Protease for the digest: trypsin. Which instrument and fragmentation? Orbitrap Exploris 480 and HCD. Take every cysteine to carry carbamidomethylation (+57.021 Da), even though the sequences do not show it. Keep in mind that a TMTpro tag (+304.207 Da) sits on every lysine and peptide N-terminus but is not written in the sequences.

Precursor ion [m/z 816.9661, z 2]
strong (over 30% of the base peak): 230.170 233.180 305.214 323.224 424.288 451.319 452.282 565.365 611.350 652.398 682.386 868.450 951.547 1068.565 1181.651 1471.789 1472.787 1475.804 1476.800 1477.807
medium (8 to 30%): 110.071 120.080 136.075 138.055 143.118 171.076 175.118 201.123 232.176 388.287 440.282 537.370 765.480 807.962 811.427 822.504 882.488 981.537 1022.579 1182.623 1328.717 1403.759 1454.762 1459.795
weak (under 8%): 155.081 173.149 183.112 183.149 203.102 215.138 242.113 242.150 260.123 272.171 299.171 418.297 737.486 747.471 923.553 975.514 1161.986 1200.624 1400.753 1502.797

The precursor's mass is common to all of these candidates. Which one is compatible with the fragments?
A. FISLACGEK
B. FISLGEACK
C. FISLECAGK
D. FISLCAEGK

B, peptide FISLGEACK.

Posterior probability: 0.99
Fragment annotation:
m/z 120.080: imm. F
m/z 183.112: int. IS-18
m/z 201.123: int. IS
m/z 305.214: tag ion
m/z 424.288: a1
m/z 451.319: y1
m/z 452.282: b1
m/z 537.370: a2
m/z 565.365: b2
m/z 611.350: y2
m/z 652.398: b3
m/z 682.386: y3
m/z 737.486: a4
m/z 747.471: b4-18
m/z 765.480: b4
m/z 807.962: precursor-18(2+)
m/z 811.427: y4
m/z 822.504: b5
m/z 868.450: y5
m/z 923.553: a6
m/z 951.547: b6
m/z 981.537: y6
m/z 1022.579: b7
m/z 1068.565: y7
m/z 1181.651: y8
m/z 1182.623: b8